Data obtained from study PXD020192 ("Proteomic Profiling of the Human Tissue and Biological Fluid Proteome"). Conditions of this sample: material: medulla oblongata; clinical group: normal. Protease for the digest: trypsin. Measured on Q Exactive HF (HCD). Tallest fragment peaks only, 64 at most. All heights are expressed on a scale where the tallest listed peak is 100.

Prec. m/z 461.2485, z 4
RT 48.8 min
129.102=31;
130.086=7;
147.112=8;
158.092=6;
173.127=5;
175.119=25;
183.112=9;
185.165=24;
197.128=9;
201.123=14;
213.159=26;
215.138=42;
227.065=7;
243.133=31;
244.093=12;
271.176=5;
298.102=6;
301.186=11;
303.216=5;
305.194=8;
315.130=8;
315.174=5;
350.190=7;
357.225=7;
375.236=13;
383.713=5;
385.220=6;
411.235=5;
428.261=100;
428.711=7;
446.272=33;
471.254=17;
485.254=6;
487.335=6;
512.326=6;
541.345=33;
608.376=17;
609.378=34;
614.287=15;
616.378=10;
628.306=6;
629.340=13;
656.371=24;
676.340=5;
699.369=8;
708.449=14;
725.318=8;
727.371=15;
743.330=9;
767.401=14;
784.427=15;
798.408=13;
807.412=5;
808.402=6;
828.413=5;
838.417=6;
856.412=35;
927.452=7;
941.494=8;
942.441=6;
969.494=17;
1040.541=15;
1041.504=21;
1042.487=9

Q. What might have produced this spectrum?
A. LEVERDNLAQDLATVR
Probability: 99%

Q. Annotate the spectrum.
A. 158.092: y1-NH3, 173.127: int. TV-CO, 175.119: y1, 183.112: int. TV-H2O, 201.123: int. TV, 215.138: a2, 243.133: b2, 244.093: int. QD, 271.176: y5-H2O++, 315.130: int. AQD, 357.225: y3-H2O, 375.236: y3, 385.220: int. VER, 428.261: y4-H2O, 428.711: b7++, 446.272: y4, 485.254: b8++, 541.345: y5-H2O, 656.371: y6-H2O, 784.427: y7-H2O, 838.417: b7-H2O, 856.412: b7, 969.494: b8, 1040.541: b9

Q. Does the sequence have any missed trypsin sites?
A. Yes, 1; the enzyme did not cut after R5.

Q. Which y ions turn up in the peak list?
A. y1, y3 and y4.